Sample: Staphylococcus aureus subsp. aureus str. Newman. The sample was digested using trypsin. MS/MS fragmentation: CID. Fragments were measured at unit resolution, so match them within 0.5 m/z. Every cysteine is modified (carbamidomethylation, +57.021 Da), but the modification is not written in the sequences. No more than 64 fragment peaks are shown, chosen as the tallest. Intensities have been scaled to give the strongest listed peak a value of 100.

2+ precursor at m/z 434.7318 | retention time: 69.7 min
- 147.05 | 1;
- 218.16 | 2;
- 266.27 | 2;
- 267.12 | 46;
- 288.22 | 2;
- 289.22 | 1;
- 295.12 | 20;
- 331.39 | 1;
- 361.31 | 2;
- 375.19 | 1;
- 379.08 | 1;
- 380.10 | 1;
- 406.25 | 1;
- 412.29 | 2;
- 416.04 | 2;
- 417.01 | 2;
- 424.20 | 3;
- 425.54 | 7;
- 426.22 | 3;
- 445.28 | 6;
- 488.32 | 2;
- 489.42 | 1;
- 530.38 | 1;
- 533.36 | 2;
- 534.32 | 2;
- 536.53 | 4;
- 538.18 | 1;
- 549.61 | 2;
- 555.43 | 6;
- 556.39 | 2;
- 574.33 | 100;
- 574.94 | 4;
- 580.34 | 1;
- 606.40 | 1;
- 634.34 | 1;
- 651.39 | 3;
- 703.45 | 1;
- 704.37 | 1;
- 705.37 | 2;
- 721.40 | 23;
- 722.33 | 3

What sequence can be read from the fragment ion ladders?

The precursor sits at m/z 434.7318 with charge 2+, so the neutral mass is 867.449 Da.

y ladder, starting at 19.018 for water plus a proton, read from the C-terminus:
y2 218.16: +199.14 = a mass that would fit A + K/Q
y4 445.28: +227.12 = a mass that would fit A + R, or K/Q + V, or L/I + N
y5 574.33: +129.05 = E
y6 721.40: +147.07 = F
Subtracting the last y ion from MH+: 147.06 = F

b series, reading in from the N-terminus, initial value a proton (1.007):
b2 295.12: +294.11 = a mass that would fit F + F, or F + M(+15.99), or M + Y, or M(+15.99) + M(+15.99)
b3 424.20: +129.08 = E
b5 651.39: +227.19 = a mass that would fit A + R, or K/Q + V, or L/I + N
b6 722.33: +70.94 = A
Subtracting water and the last b ion from MH+: 128.12 = K/Q

Sequence with mass gaps: FFE{227.19}A(K/Q).

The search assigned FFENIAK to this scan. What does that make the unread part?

- NI: calculated 227.127, observed 227.19
Its calculated mass is 867.449 Da, and the precursor gives 867.449.

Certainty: almost certain, 99%
Assigned peaks: 218.16 -> y2 | 267.12 -> a2 | 295.12 -> b2 | 424.20 -> b3 | 445.28 -> y4 | 574.33 -> y5 | 651.39 -> b5 | 721.40 -> y6 | 722.33 -> b6